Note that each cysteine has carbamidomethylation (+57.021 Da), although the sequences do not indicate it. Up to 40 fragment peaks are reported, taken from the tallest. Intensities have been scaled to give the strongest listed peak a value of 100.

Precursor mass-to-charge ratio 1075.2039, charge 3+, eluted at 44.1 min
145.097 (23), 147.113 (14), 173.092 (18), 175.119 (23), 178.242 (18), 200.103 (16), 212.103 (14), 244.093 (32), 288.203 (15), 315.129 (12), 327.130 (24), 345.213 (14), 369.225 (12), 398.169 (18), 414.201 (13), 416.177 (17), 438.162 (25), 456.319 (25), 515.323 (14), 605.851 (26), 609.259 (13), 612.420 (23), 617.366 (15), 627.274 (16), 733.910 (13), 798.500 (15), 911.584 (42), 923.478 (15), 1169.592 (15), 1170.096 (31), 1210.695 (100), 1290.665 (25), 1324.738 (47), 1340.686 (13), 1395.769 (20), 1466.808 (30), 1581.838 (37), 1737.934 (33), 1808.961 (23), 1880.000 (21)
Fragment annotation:
y1+	147.113
y4+	456.319
y5+	612.420
y6+	798.500
y7+	911.584
y10+	1210.695
y10++	605.851
y11+	1324.738
y12+	1395.769
y13+	1466.808
y13++	733.910
y14+	1581.838
y16+	1737.934
y17+	1808.961
y18+	1880.000
y23++	1169.592
y26++	1340.686
b2+	173.092
b4+	416.177
b4-H2O+	398.169
b7-H2O+	627.274
a2+	145.097
internal AQ	200.103
internal NP	212.103
internal QD	244.093
internal AQD	315.129
internal LQGD	414.201
y23++ 13C	1170.096
Candidate sequences:
  TAQDGATLQGDSAQAAGVDAANPSDLWRPVIK - near certain, 99%
Error: -0.2 ppm
Share of listed intensity explained: 77%
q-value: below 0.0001
Measured neutral mass: 3222.590 Da
Order taken from the database: T1-A2, Q3-D4, G5-A6, T7-Q9, G10-Q14, G17-V18, P23-D25, P29-I31

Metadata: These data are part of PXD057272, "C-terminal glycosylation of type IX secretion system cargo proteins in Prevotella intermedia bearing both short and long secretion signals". The sample analysed here came from Prevotella intermedia ATCC 25611 = DSM 20706. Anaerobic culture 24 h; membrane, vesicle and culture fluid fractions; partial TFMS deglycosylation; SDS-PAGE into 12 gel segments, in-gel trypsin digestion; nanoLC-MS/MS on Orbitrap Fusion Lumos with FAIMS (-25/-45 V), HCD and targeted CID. The sample: strain: ATCC 25611; medium: brain-heart infusion and tryptic soy broth with hemin, vitamin K and cysteine; time: 24 h growth. Proteolytic enzyme: trypsin. Instrument: Orbitrap Fusion Lumos.